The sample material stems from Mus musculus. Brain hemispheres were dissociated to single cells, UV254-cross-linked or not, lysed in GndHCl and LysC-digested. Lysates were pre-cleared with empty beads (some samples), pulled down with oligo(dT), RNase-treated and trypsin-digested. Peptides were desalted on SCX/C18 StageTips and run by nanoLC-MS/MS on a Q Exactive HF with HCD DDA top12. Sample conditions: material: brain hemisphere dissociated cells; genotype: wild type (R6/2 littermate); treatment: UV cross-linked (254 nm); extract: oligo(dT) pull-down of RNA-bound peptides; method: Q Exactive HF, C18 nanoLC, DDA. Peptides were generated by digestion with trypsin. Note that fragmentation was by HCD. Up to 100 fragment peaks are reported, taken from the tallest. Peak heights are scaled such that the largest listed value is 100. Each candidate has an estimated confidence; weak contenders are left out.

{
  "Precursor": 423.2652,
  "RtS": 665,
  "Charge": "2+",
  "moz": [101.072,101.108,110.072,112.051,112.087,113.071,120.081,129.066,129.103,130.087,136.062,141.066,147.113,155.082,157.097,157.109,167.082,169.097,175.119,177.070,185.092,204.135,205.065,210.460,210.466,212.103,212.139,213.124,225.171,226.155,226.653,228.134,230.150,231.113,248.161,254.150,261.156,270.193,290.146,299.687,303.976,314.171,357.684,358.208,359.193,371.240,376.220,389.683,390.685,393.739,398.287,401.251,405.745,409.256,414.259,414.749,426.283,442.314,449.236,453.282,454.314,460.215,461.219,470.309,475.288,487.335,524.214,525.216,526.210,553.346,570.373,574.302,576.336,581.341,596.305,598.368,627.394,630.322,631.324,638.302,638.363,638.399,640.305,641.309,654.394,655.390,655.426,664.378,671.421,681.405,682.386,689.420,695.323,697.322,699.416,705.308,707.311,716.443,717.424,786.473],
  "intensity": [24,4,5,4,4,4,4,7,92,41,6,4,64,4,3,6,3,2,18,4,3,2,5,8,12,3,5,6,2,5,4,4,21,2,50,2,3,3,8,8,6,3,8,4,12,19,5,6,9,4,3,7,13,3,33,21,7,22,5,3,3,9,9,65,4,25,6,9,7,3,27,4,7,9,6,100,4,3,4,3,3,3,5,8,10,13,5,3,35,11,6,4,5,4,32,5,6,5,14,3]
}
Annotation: 101.072 -> imm. Q, 101.108 -> imm. K, 112.087 -> imm. R-NH3, 129.103 -> y_1-H2O, 130.087 -> y_1-NH3, 147.113 -> y_1, 226.653 -> b_4-H2O²⁺, 228.134 -> int VQ, 230.150 -> y_2-H2O, 248.161 -> y_2, 270.193 -> b_2, 299.687 -> b_5²⁺, 358.208 -> y_3-H2O, 359.193 -> y_3-NH3, 371.240 -> b_3, 376.220 -> y_3, 414.259 -> precursor-H2O²⁺, 414.749 -> precursor-NH3²⁺, 442.314 -> a_4, 453.282 -> b_4-NH3, 470.309 -> b_4, 475.288 -> y_4, 570.373 -> a_5, 576.336 -> y_5, 581.341 -> b_5-NH3, 598.368 -> b_5, 671.421 -> a_6, 681.405 -> b_6-H2O, 682.386 -> b_6-NH3, 689.420 -> y_6, 699.416 -> b_6
Potential peptides:
- RLTVQTK (0.99)
Elemental formula: C36H68N12O11; Precursor mass error: +3.3 ppm; Share of listed intensity explained: 65%; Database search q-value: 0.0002; From protein: Spectrin beta chain, non-erythrocytic 1 (Sptbn1, Q62261); Protein positions: 1460-1466; Observed mass: 844.516 Da; Residues whose order the peaks leave open: none